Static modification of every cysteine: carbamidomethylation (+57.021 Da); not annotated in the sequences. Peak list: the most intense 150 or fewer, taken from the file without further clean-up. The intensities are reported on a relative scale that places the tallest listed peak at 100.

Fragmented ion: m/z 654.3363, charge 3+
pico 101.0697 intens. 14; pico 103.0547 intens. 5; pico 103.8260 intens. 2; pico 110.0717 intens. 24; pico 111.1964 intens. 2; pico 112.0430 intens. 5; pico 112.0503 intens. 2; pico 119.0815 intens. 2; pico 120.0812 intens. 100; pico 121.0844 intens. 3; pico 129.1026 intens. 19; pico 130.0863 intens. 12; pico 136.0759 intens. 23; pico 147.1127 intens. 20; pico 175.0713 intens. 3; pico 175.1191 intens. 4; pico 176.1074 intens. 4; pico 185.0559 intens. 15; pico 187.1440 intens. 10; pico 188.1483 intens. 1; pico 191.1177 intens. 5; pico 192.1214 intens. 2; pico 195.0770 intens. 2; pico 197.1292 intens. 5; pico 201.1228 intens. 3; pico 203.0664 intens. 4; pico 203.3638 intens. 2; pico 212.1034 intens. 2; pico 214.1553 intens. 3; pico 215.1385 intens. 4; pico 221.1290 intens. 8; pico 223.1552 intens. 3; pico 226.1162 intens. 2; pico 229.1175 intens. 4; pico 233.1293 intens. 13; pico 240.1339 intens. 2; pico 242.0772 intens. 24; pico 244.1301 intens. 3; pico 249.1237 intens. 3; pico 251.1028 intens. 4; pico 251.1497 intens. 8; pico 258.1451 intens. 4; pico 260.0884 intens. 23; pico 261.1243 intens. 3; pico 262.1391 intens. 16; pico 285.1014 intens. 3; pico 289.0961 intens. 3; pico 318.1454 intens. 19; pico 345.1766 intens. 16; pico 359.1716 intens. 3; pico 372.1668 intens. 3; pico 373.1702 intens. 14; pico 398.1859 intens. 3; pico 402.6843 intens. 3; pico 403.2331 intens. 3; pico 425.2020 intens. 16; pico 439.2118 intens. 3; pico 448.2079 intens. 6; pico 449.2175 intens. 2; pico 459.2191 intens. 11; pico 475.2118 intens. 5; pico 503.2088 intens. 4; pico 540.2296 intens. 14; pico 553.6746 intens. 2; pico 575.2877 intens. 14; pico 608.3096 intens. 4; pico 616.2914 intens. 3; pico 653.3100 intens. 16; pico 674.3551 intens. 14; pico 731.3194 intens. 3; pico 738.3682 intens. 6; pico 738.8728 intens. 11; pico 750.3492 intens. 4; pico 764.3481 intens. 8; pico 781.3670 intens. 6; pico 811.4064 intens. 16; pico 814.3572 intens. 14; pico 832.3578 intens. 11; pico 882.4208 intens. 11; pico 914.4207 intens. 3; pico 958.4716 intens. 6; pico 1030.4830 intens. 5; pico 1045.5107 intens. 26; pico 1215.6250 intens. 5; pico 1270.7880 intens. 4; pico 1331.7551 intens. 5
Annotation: 175.1191 [y1 +R] | 575.2877 [y5] | 674.3551 [y6 +V] | 811.4064 [y7 +H] | 958.4716 [y8 +F] | 1045.5107 [y9 +S] | 1215.6250 [y11 +GI] | 608.3096 [y11^2] | 738.3682 [y13^2 +PY] | 203.0664 [b2 +DS] | 260.0884 [b3 +G] | 373.1702 [b4 +L] | 185.0559 [b2-H2O] | 242.0772 [b3-H2O] | 175.0713 [a2] | 345.1766 [a4] | 201.1228 [int IS] | 226.1162 [int VGS-H2O] | 233.1293 [int PY-CO] | 240.1339 [int SGL-H2O] | 244.1301 [int VGS] | 258.1451 [int SGL] | 261.1243 [int PY] | 318.1454 [int PYG] | 372.1668 [int SFH] | 101.0697 [imm(Q)] | 110.0717 [imm(H)] | 120.0812 [imm(F)] | 136.0759 [imm(Y)] | 121.0844 [imm(F) M+1]
Peptide: DSGLIPYGISFHVGSQQR, probability 99%
Mods: none; Chemical formula: C87H133N25O27; Explained intensity: 55%; Cleavages seen: 11 of 17; Observed mass: 1959.987 Da
Apparently also in the isolation window: AFM(+15.99)HLDTVFTQIDYDK [z=3] - 147.1127 [y1] | 262.1391 [y2] | 425.2020 [y3] | 503.2088 [b4] | 540.2296 [y4] | 616.2914 [b5] | 653.3100 [y5] | 731.3194 [b6] | 781.3670 [y6] | 832.3578 [b7] | 882.4208 [y7]

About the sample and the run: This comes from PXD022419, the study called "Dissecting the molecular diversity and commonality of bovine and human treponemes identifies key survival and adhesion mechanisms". Sample details: organism: Treponema pedis; material: cell pellet. Digest: trypsin. Spectra from Q Exactive.